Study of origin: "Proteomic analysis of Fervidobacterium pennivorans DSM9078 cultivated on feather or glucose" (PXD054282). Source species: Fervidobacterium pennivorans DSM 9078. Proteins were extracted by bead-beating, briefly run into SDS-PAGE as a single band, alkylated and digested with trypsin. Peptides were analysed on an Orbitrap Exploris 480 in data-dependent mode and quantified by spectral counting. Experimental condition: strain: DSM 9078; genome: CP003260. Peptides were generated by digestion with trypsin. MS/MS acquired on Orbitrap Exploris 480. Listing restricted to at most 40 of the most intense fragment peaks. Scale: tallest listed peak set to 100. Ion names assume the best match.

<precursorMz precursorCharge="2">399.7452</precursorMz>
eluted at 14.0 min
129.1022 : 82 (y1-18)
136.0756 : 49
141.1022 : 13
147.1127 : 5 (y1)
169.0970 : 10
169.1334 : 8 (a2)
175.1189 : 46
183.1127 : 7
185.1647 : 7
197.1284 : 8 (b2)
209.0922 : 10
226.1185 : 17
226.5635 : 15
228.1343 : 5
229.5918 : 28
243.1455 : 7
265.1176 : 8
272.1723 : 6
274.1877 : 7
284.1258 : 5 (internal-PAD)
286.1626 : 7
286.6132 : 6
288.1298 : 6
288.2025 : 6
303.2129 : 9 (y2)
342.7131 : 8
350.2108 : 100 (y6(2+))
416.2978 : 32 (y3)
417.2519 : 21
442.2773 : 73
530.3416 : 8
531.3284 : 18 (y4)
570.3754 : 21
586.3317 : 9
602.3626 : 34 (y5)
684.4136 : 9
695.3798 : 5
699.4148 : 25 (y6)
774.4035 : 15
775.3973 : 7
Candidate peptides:
#1 VPADIRK (secure, 99%)
Modified residues: none | Chemical formula: C35H63N11O10 | Monoisotopic mass: 797.4759 Da | Mass error: -0.1 ppm | Matched intensity: 43% | Bonds covered: 6 of 6 | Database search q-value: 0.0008 | Protein: Pyridoxal 5'-phosphate synthase subunit PdxS (pdxS, H9UEX8) | Taxon: Fervidobacterium pennivorans | Observed mass: 797.476 Da | Residues whose order the peaks leave open: none